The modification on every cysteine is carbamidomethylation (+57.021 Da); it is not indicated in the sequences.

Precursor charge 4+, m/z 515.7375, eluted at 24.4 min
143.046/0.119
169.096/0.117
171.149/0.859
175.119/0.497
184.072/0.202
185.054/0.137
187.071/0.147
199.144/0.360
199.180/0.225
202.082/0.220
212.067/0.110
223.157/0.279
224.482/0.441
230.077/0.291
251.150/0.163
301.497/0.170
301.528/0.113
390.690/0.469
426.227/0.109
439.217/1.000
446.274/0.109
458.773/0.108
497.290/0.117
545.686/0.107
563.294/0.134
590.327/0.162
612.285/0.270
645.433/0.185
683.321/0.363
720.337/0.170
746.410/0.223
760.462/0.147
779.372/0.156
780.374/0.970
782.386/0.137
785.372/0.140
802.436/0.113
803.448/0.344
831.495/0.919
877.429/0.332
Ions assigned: y1 +R (175.12), y5 (612.29), y6 +A (683.32), y7 +P (780.37), y7^2 (390.69), y8 +P (877.43), y8^2 (439.22), b2 +ND (230.08), b2-18 (212.07), a2 (202.08), int AP (169.10), int GE (187.07)
Suggested sequence: NDYGSKDFGGAAPPAGENHR
Conf.: 0.90
Runners-up: nothing close
Chemical formula: C87H126N28O31
Share of listed intensity explained: 43%
Bonds covered: 6 of 19
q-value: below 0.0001
Observed mass: 2058.921 Da

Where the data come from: Biological source: Streptomyces peucetius subsp. caesius. Protease: trypsin. Fragmentation: HCD; instrument: Q Exactive HF.